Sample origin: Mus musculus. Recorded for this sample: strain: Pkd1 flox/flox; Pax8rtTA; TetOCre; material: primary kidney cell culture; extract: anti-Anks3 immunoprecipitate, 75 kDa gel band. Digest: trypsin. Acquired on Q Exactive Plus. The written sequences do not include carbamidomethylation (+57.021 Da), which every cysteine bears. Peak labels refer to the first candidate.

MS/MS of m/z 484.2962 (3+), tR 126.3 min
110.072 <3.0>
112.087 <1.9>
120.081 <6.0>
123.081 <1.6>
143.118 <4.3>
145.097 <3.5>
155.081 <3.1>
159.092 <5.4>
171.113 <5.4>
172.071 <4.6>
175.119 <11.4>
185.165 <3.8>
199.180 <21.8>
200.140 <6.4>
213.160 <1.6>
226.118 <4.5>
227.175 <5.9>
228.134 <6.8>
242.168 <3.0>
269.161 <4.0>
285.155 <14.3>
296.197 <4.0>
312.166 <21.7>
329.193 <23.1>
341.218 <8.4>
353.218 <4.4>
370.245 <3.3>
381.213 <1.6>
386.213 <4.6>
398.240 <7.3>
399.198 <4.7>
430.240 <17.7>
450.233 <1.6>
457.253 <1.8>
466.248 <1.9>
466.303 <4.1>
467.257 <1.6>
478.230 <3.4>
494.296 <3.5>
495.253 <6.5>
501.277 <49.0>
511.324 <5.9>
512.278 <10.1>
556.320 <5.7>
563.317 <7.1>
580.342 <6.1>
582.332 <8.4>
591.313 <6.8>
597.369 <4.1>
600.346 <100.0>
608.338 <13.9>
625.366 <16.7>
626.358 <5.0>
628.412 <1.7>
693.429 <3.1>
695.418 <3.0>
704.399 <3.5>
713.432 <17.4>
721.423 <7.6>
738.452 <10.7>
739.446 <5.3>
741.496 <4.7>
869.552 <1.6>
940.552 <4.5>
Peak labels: y1 +R at 175.119; y3 +PG at 329.193; y4 +T at 430.240; y5 +A at 501.277; y6 +V at 600.346; y7 +I at 713.432; y9 +NI at 940.552; b2 +LL at 227.175; b3 +N at 341.218; b4 +G at 398.240; b5 +I at 511.324; b6 +N at 625.366; b7 +I at 738.452; y3-NH3 at 312.166; y6-H2O at 582.332; y7-H2O at 695.418; b4-NH3 at 381.213; b5-NH3 at 494.296; b6-NH3 at 608.338; b7-NH3 at 721.423; a2 at 199.180; a4 at 370.245; a6 at 597.369; int(GI-CO) at 143.118; int(PG) at 155.081; int(GI) at 171.113; int(NG) at 172.071; int(IV-CO) at 185.165; int(LN-CO) at 200.140; int(IV) at 213.160; int(LN) at 228.134; int(LNG) at 285.155; int(NGIN) at 399.198; imm R-NH3 at 112.087
Candidate: LLNGINIIVATPGR, very strong
Modified residues: none; Monoisotopic mass: 1449.8667 Da; Precursor mass error: +0.0 ppm; Bonds covered: 11 of 13; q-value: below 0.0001; Protein's organism: Mus musculus; Residues whose order the peaks leave open: P12-G13